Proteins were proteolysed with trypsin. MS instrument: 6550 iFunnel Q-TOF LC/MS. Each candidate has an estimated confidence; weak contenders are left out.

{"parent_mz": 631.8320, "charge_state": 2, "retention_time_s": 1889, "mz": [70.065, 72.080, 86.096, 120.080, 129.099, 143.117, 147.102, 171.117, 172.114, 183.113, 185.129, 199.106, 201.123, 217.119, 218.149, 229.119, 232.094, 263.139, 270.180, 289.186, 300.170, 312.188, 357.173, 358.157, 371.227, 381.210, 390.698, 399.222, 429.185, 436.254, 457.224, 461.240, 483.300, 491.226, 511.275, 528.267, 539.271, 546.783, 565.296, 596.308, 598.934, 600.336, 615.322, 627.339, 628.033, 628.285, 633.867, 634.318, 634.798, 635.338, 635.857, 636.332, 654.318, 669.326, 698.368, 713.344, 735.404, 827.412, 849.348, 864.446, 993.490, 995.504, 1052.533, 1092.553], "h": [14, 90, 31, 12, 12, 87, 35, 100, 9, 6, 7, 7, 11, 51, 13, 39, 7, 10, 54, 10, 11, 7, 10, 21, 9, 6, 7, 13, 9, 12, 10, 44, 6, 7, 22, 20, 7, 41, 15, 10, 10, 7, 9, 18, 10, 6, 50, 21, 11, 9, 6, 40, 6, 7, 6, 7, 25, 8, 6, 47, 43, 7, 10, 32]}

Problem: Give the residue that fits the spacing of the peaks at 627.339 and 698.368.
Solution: The spacing of 71.029 matches alanine (A), whose residue mass is 71.037.

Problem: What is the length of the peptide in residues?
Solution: It has 12 residues.

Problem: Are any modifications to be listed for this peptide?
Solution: No modification to report.

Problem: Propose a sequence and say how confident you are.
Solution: AVVEEVAEFAAK [high]

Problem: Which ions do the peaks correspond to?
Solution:
- 72.08: immonium V
- 120.08: immonium F
- 143.12: a2
- 201.12: y2-17
- 218.15: y2
- 229.12: int VE
- 270.18: b3
- 289.19: y3
- 358.16: int VEE
- 371.23: a4
- 381.21: b4-18
- 399.22: b4
- 436.25: y4
- 457.22: int VVEE
- 528.27: b5
- 546.78: y10^2
- 565.30: y5
- 596.31: y11^2
- 627.34: b6
- 636.33: y6
- 698.37: b7
- 735.40: y7
- 827.41: b8
- 864.45: y8
- 993.49: y9
- 1092.55: y10